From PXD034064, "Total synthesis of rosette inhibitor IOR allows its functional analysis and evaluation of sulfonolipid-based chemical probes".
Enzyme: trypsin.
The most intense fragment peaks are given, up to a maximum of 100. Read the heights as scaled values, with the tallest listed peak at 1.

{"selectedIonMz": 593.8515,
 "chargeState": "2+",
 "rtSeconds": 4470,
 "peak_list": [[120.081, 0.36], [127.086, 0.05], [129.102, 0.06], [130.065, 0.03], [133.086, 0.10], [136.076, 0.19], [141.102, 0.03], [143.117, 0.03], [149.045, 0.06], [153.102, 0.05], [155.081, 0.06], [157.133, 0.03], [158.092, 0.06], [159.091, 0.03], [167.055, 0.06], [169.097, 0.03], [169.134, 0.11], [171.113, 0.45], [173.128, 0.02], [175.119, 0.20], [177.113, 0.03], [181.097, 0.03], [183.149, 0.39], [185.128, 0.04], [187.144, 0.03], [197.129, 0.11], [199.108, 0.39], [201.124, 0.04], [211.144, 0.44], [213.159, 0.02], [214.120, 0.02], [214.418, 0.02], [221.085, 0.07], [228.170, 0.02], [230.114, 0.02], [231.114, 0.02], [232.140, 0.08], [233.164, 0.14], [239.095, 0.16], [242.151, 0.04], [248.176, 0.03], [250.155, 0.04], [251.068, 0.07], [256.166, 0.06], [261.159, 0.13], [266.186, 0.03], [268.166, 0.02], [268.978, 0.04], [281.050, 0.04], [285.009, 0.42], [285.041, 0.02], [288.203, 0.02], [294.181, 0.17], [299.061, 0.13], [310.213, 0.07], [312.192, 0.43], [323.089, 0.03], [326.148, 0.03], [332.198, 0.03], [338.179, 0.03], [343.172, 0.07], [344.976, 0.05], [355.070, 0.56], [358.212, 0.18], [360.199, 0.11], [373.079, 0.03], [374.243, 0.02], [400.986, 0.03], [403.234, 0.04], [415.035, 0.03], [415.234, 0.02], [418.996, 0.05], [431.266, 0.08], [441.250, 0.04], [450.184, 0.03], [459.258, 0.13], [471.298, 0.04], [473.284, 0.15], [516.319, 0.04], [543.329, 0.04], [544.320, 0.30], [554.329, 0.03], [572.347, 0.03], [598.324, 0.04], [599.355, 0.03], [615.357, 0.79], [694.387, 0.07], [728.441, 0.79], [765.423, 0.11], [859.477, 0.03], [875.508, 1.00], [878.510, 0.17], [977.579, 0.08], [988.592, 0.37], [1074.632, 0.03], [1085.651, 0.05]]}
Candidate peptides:
  TPLFLAALQGR (very high)
Modified residues: none
Monoisotopic mass: 1185.6870 Da
Matched intensity: 67%
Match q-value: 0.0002
Species: Salpingoeca rosetta
Order not fixed by the main ion series: none
Fragment annotation: imm. F at 120.081 | internal LA-28 at 157.133 | y1-17 at 158.092 | a2 at 171.113 | y1 at 175.119 | b2-18 at 181.097 | internal PL-28 at 183.149 | internal LA at 185.128 | b2 at 199.108 | internal PL at 211.144 | y2 at 232.140 | internal LF-28 at 233.164 | internal LQ at 242.151 | internal LAA at 256.166 | internal LF at 261.159 | b3-18 at 294.181 | b3 at 312.192 | internal FLA at 332.198 | y3-17 at 343.172 | internal PLF at 358.212 | y3 at 360.199 | internal LFL at 374.243 | internal FLAA at 403.234 | a4 at 431.266 | b4-18 at 441.250 | b4 at 459.258 | internal PLFL at 471.298 | y4 at 473.284 | y10(2+) at 543.329 | y5 at 544.320 | b5-18 at 554.329 | b5 at 572.347 | y6 at 615.357 | y7 at 728.441 | y8 at 875.508 | y9 at 988.592 | y10 at 1085.651